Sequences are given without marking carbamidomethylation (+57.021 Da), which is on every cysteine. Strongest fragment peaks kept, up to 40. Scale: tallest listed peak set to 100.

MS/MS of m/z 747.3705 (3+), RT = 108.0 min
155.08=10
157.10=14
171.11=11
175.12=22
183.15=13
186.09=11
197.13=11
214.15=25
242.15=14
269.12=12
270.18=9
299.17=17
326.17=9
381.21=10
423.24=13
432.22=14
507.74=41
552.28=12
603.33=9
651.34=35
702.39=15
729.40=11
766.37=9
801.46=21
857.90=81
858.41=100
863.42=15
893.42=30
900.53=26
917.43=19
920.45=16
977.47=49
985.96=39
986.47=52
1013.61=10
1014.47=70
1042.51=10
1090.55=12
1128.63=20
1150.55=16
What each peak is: y1 +R (175.12), y3 +TF (423.24), y4 +E (552.28), y5 +V (651.34), y6 +D (766.37), y7 +P (863.42), y7++ (432.22), y8 +G (920.45), y9 +G (977.47), y10 +L (1090.55), y16++ (857.90), y17++ +A (893.42), y19++ +GQ (985.96), y20++ +L (1042.51), b2 +GV (157.10), b3 +L (270.18), b12 (1150.55), internal-PG (155.08), internal-LG (171.11), internal-GQ (186.09), internal-LGQ (299.17), y16++ iso1 (858.41), y19++ iso1 (986.47)
Proposed peptides:
#1 GVLGQAPGGVYELGGPDVETFR plus a sodium ion in place of a proton (+21.982 Da), site not determined - high
Source protein: NADH ubiquinone oxidoreductase, putative (SPO3772, Q5LLZ2)
Taxon: Ruegeria pomeroyi

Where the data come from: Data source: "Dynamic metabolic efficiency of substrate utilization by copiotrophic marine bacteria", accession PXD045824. The study covers Alteromonas macleodii and Ruegeria pomeroyi DSS-3. Recorded for this sample: strain: DSS-3; material: cells; medium: acetate. Protein cleavage by trypsin. Instrument = Orbitrap Fusion.